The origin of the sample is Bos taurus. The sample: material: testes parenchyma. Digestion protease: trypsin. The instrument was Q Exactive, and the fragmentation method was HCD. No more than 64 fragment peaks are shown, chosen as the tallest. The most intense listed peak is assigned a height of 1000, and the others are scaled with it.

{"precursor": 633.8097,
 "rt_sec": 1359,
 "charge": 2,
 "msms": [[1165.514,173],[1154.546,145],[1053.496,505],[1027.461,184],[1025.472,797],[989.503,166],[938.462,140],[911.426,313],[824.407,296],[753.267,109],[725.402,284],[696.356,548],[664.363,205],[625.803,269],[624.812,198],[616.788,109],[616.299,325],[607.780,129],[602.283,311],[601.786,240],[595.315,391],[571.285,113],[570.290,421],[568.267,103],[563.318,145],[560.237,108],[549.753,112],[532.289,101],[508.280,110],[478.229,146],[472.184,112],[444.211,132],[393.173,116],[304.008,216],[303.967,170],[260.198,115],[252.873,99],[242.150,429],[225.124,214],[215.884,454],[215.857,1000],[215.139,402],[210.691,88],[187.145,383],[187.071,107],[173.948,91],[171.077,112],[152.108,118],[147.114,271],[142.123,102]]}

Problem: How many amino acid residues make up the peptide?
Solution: A total of 11 residues.

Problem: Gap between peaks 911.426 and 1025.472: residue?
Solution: Measured gap 114.046 versus residue mass 114.043: a match to asparagine (N).

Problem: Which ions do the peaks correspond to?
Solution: 225.124 (b2-NH3); 242.150 (b2); 563.318 (y5); 568.267 (y10-H2O^2); 624.812 (precursor-H2O^2); 664.363 (y6); 911.426 (y8); 1025.472 (y9)

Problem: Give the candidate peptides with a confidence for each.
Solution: LQNSC[Carbamidomethyl]TSSITR (prob. 0.99)

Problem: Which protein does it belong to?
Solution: Transmembrane protein 120A (TMEM120A, Q05B45), residues 43 to 53.

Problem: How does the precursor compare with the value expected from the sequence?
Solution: With a calculated m/z of 633.8090, the error comes to +1.1 ppm.

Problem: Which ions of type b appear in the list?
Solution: b2.